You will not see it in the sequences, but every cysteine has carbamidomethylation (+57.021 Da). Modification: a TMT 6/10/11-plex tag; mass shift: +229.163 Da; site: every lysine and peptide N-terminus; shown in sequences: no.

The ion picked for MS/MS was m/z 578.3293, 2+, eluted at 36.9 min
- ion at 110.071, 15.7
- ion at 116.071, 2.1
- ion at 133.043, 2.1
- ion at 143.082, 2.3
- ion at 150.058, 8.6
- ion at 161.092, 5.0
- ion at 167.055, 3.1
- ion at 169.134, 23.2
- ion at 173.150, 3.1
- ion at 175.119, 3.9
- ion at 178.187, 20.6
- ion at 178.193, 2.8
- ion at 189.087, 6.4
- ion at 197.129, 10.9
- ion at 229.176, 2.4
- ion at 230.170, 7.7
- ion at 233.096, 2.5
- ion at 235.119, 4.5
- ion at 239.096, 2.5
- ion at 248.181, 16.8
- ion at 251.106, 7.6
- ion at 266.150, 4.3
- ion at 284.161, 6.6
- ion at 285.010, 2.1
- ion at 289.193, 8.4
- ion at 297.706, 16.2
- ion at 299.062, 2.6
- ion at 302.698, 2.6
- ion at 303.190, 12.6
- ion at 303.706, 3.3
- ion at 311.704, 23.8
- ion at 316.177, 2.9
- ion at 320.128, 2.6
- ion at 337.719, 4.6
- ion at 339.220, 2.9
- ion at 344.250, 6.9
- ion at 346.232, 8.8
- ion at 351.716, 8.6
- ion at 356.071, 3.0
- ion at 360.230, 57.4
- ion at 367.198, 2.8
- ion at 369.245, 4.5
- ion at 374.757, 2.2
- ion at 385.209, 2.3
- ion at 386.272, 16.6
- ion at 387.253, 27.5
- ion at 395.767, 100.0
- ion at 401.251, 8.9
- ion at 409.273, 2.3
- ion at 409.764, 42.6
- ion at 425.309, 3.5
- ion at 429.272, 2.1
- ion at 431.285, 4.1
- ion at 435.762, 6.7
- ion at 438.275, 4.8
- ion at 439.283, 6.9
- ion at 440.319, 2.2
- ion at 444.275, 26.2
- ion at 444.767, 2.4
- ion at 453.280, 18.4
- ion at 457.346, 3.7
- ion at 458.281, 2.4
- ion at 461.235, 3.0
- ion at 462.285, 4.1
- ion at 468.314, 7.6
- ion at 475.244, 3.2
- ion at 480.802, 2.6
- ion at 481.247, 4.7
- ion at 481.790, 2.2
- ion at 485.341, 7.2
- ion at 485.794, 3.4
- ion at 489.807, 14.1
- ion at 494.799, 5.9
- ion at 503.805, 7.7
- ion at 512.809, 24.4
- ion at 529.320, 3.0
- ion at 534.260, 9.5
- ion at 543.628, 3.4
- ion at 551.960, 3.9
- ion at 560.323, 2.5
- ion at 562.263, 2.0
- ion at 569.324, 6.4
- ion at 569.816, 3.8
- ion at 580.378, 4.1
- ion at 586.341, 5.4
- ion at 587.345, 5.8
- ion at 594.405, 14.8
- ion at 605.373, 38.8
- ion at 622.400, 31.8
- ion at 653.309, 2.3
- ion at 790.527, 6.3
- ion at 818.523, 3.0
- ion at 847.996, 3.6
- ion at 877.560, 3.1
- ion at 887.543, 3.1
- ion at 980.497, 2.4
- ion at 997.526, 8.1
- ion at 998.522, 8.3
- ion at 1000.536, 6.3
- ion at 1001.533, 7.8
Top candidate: RVHPVSTM 99%
Mods: only the fixed ones | Formula: C47[13C]4H87N14[15N]O13S | Intensity explained: 49% | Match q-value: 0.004 | Measured neutral mass: 1154.644 Da
Marked peaks: 150.058 is y1, 251.106 is y2, 534.260 is y5, 386.272 is b1, 485.341 is b2, 622.400 is b3, 360.230 is b4^2, 818.523 is b5, 409.764 is b5^2, 453.280 is b6^2, 503.805 is b7^2, 233.096 is y2-H2O, 320.128 is y3-H2O, 653.309 is y6-H2O, 468.314 is b2-NH3, 605.373 is b3-NH3, 351.716 is b4-NH3^2, 401.251 is b5-NH3^2, 887.543 is b6-H2O, 444.275 is b6-H2O^2, 444.767 is b6-NH3^2, 494.799 is b7-H2O^2, 457.346 is a2, 594.405 is a3, 790.527 is a5, 569.324 is precursor-H2O^2, 569.816 is precursor-NH3^2, 161.092 is internal ST-CO, 169.134 is internal PV-CO, 189.087 is internal ST, 197.129 is internal PV, 235.119 is internal HP, 266.150 is internal PVS-H2O, 284.161 is internal PVS, 385.209 is internal PVST, 110.071 is imm H, 230.170 is intact tag

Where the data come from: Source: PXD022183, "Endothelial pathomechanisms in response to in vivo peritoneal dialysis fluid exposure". The sample is from Homo sapiens. Micro-dissected arteriolar rings lysed in urea/thiourea/CHAPS buffer, FASP tryptic digestion, TMT 10-plex labelling, pooled, high-pH reverse-phase offline fractionation, low-pH nano-LC-MS/MS with data-dependent top-15 HCD on Orbitrap. The proteins were cleaved with trypsin. The spectra come from Q Exactive, and fragmentation was by HCD.